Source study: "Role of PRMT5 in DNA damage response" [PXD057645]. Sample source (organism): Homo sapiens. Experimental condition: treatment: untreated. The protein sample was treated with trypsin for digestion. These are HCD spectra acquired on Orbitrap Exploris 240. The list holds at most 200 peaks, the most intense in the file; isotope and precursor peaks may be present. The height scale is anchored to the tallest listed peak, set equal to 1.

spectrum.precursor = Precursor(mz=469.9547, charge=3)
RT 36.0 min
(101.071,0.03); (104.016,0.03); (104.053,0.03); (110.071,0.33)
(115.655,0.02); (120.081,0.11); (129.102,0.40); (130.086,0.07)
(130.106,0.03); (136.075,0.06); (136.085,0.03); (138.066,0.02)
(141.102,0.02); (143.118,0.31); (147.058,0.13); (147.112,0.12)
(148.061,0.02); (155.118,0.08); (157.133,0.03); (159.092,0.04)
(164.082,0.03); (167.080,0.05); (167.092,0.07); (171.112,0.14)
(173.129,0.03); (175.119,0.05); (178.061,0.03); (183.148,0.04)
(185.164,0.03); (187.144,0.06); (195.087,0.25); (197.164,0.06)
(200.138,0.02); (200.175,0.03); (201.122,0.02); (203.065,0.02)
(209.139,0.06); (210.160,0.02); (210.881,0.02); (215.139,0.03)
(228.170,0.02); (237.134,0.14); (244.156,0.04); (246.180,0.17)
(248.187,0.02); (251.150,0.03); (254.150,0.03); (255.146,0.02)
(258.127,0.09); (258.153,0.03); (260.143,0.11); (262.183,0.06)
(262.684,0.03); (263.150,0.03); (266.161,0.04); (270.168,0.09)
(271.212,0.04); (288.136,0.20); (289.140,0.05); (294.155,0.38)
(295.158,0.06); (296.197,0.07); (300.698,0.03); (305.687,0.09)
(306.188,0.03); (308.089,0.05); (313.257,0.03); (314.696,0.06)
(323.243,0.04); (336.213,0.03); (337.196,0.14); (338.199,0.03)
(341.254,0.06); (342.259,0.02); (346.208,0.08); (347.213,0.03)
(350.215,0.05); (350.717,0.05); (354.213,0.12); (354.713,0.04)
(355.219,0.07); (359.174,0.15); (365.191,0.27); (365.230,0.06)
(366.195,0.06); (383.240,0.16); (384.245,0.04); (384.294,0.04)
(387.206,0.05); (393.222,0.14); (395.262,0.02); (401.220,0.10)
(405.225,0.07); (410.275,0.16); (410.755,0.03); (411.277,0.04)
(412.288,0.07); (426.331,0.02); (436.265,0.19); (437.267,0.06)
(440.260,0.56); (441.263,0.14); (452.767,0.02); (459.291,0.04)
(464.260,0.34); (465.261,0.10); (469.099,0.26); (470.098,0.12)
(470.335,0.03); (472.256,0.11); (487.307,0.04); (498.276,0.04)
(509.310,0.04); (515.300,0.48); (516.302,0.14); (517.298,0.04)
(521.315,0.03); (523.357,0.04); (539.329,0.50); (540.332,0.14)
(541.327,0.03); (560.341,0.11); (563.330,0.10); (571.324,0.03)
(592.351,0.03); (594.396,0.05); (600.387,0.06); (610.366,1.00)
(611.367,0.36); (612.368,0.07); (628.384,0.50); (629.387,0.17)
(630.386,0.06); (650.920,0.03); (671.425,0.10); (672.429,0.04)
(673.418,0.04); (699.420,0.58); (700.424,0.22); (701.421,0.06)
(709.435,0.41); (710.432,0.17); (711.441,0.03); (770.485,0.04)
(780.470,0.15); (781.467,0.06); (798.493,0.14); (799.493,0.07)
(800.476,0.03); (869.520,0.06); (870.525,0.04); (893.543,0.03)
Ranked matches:
1. KVLC[+71.0371]LAVAVGHVK [likely]
Observed mass: 1406.842 Da
Assigned peaks:
y1 147.112
y2 246.180
y3 383.240
y4 440.260
y5 539.329
y5^2 270.168
y6 610.366
y6^2 305.687
y7 709.435
y8 780.470
b2 228.170
b3 341.254
b4 515.300
b4^2 258.153
b5 628.384
b5^2 314.696
b6 699.420
b6^2 350.215
b7 798.493
b8 869.520
y1-H2O 129.102
y1-NH3 130.086
y3-H2O 365.230
b2-H2O 210.160
b3-H2O 323.243
b4-NH3 498.276
a2 200.175
a3 313.257
a4 487.307
a5 600.387
a6 671.425
int AV-CO 143.118
int GH-CO 167.092
int AV 171.112
int GH 195.087
int HV-CO 209.139
int HV 237.134
int LC[+71.0371]-CO 260.143
int LC[+71.0371] 288.136
int VGH 294.155
int C[+71.0371]LA 359.174
int AVGH 365.191
int VLC[+71.0371] 387.206
int VGHV 393.222
int LC[+71.0371]L 401.220
int LC[+71.0371]LA 472.256
immonium H 110.071
y1-H2O 13C 130.106
int LC[+71.0371] 13C 289.140
int VGH 13C 295.158
y6^2 13C 306.188
b3 13C 342.259
int AVGH 13C 366.195
y3 13C 384.245
y4 13C 441.263
b4 13C 516.302
y5 13C 540.332
y6 13C 611.367
y6 13C2 612.368
b5 13C 629.387
b5 13C2 630.386
a6 13C 672.429
b6 13C 700.424
b6 13C2 701.421
y7 13C 710.432
y7 13C2 711.441
y8 13C 781.467
b7 13C 799.493
b8 13C 870.525